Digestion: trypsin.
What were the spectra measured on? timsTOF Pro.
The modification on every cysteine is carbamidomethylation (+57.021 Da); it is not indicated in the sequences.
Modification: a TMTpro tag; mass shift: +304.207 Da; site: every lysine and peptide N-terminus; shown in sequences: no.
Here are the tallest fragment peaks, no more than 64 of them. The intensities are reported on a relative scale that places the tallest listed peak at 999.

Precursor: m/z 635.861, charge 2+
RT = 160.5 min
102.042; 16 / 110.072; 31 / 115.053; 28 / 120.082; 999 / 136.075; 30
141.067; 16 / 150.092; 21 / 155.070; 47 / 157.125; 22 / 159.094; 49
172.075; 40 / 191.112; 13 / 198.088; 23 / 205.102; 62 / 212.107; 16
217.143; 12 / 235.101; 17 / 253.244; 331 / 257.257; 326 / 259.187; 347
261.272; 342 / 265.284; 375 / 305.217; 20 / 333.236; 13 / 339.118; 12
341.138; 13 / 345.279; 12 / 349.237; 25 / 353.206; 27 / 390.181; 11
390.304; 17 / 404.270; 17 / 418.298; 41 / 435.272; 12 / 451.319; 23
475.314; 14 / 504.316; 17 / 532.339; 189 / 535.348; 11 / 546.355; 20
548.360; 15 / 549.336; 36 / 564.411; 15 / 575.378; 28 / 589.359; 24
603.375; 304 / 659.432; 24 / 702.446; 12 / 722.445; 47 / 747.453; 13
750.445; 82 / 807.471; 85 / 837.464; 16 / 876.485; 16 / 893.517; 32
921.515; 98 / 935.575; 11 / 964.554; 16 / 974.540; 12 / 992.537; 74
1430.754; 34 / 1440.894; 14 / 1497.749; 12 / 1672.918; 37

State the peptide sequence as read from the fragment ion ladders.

The precursor sits at m/z 635.861 with charge 2+, so the neutral mass is 1269.707 Da.

b ions in order from the N-terminus, measured from a proton (1.007):
b1 418.298: +417.291 = L/I with the terminal +304.21
b2 532.339: +114.041 = N
b3 603.375: +71.036 = A
b4 750.445: +147.070 = F
b5 807.471: +57.026 = G
b6 921.515: +114.044 = N
b7 992.537: +71.022 = A
The gap from the last b ion to the whole peptide (MH+, less water) is 260.17, which corresponds to a gap that fits F + L/I (order open)

Partial sequence: LNAFGNA<260.17>. L is written for L/I.

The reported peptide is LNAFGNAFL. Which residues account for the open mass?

260.17 Da is FL, whose residues add up to 260.152.
Its calculated mass is 1269.704 Da, and the precursor gives 1269.707.

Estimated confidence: almost certain
Identified fragments: 120.082 -> F immonium, 390.304 -> a1, 418.298 -> b1, 532.339 -> b2, 575.378 -> a3, 603.375 -> b3, 722.445 -> a4, 750.445 -> b4, 807.471 -> b5, 893.517 -> a6, 921.515 -> b6, 964.554 -> a7, 974.540 -> b7-H2O, 992.537 -> b7